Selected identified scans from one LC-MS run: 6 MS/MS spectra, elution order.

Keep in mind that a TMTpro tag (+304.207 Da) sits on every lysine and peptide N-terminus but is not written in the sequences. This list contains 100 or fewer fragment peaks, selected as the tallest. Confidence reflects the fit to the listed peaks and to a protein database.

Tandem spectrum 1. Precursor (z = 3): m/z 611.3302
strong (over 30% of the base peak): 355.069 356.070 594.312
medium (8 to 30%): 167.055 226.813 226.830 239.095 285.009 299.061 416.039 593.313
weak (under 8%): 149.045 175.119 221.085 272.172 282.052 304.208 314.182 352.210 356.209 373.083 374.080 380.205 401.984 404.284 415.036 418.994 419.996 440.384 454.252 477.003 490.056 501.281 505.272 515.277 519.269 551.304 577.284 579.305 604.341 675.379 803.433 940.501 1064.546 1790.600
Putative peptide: VHTSYHQAVTATGR, 90%
Share of listed intensity explained: 9% | Residues whose order the peaks leave open: H2-Y5, T10-G13
Peak assignments: {"y1": 175.119, "y5": 505.272, "y6": 604.341, "y7": 675.379, "y8": 803.433, "y9": 940.501, "b1": 404.284, "b6^2": 515.277, "b7^2": 579.305, "b4-18^2": 356.209}

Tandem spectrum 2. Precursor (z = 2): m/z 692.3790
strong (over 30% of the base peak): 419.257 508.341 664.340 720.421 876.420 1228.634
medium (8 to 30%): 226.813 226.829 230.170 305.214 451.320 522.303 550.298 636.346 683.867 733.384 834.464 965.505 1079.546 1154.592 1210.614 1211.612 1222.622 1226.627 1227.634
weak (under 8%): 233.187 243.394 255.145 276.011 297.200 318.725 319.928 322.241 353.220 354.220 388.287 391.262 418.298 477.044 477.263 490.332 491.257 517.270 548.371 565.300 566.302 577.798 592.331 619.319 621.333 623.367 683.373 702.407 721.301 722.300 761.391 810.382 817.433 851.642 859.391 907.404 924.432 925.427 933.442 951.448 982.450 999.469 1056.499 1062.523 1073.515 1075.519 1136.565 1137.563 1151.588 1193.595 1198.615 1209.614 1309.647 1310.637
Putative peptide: NMNPDGK, 99%
Share of listed intensity explained: 55% | Residues whose order the peaks leave open: none
Peak assignments: {"y1": 451.320, "y2": 508.341, "y3": 623.367, "y4": 720.421, "y5": 834.464, "y6": 965.505, "b1": 419.257, "b2": 550.298, "b3": 664.340, "b4": 761.391, "b5": 876.420, "b6": 933.442, "y2-18": 490.332, "y4-18": 702.407, "y5-17": 817.433, "b5-17": 859.391, "a1": 391.262, "a2": 522.303, "a3": 636.346, "precursor-18^2": 683.373, "precursor-17^2": 683.867, "whole tag": 305.214}

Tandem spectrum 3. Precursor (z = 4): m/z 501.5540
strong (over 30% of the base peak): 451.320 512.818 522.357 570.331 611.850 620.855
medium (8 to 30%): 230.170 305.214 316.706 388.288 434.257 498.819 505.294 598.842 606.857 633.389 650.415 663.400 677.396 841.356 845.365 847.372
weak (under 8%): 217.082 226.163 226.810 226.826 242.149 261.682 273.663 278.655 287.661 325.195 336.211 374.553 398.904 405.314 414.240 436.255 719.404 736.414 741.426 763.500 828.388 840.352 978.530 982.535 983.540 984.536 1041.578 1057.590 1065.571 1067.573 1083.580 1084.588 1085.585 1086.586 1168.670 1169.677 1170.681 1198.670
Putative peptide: EASKDTLQAK, 99%
Share of listed intensity explained: 69% | Residues whose order the peaks leave open: S3-K4
Peak assignments: {"y1": 451.320, "y1^2": 226.163, "y2": 522.357, "y2^2": 261.682, "y3": 650.415, "y4": 763.500, "b1": 434.257, "b2": 505.294, "b4^2": 512.818, "b5^2": 570.331, "b6^2": 620.855, "b7^2": 677.396, "b8^2": 741.426, "y3-17": 633.389, "b6-18^2": 611.850, "internal-DT": 217.082, "internal-LQ": 242.149, "internal-SKDT": 736.414, "whole tag": 305.214}

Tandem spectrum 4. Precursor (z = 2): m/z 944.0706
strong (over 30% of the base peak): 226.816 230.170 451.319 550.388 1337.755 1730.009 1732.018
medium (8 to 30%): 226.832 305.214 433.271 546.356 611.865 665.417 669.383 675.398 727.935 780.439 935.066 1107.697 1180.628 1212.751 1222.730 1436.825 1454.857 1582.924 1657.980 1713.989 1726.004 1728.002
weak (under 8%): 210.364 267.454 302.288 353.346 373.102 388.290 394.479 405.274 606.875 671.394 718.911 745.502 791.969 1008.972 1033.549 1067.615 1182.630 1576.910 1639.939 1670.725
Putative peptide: QLEKDDVK, 99%
Share of listed intensity explained: 47% | Residues whose order the peaks leave open: none
Peak assignments: {"y1": 451.319, "y2": 550.388, "y3": 665.417, "y4": 780.439, "y5": 1212.751, "y5^2": 606.875, "y6^2": 671.394, "y7": 1454.857, "y7^2": 727.935, "b1": 433.271, "b2": 546.356, "b3": 675.398, "b4": 1107.697, "b5": 1222.730, "b5^2": 611.865, "b6": 1337.755, "b6^2": 669.383, "b7": 1436.825, "b7^2": 718.911, "a1": 405.274, "precursor-18^2": 935.066, "whole tag": 305.214}

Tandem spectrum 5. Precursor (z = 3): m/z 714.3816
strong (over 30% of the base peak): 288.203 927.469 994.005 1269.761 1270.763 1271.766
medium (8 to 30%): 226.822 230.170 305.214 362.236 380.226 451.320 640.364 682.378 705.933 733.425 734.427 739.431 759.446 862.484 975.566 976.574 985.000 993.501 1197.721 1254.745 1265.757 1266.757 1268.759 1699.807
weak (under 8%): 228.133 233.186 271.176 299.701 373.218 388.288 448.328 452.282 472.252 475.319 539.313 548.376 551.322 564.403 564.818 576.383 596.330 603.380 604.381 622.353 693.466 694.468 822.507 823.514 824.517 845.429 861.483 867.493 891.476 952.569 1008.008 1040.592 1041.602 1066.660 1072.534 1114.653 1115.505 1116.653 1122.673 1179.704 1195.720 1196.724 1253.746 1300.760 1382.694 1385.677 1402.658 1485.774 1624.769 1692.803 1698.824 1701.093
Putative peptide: FSTVQGGAGSADTVRDIR, 90%
Share of listed intensity explained: 25% | Residues whose order the peaks leave open: G6-D12, T13-D16, I17-R18
Peak assignments: {"y2": 288.203, "y6": 759.446, "y6^2": 380.226, "y17^2": 845.429, "b1": 452.282, "b2": 539.313, "b3": 640.364, "b4": 739.431, "b5": 867.493, "b12": 1382.694, "b16^2": 927.469, "y2-17": 271.176, "y10-17": 1072.534, "y14-17": 1385.677, "b3-18": 622.353, "internal-DTVR": 472.252, "whole tag": 305.214}

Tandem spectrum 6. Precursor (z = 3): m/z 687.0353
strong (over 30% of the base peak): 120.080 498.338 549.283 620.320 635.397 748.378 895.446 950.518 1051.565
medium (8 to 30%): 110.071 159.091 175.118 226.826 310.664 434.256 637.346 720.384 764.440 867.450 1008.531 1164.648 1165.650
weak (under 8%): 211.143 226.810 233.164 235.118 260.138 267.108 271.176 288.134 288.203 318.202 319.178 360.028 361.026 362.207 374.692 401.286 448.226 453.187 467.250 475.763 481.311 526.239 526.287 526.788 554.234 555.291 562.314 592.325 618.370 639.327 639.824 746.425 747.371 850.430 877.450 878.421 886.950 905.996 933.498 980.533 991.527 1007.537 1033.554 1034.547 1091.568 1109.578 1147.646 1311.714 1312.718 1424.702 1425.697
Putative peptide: EDAQFITWEHPLIR, 99%
Share of listed intensity explained: 89% | Residues whose order the peaks leave open: none
Peak assignments: {"y1": 175.118, "y2": 288.203, "y3": 401.286, "y4": 498.338, "y5": 635.397, "y5^2": 318.202, "y6": 764.440, "y7": 950.518, "y7^2": 475.763, "y8": 1051.565, "y8^2": 526.287, "y9": 1164.648, "y10": 1311.714, "b1": 434.256, "b2": 549.283, "b3": 620.320, "b4": 748.378, "b5": 895.446, "b6": 1008.531, "b7": 1109.578, "b9": 1424.702, "y2-17": 271.176, "y4-17": 481.311, "y5-17": 618.370, "y6-18": 746.425, "y7-17": 933.498, "y7-17^2": 467.250, "y8-18": 1033.554, "y8-17": 1034.547, "b5-17": 878.421, "b7-18": 1091.568, "a3": 592.325, "a4": 720.384, "a5": 867.450, "a6": 980.533, "internal-PL": 211.143, "internal-HP": 235.118, "internal-TW-28": 260.138, "internal-EH": 267.108, "internal-TW": 288.134, "internal-FIT": 362.207, "internal-WEH": 453.187, "internal-TWEH": 554.234, "imm H": 110.071, "imm F": 120.080, "imm W": 159.091, "y8^2+i": 526.788, "y9+i": 1165.650, "y10+i": 1312.718, "b9+i": 1425.697}

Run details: The proteins had been digested by trypsin. Instrument = Orbitrap Fusion Lumos.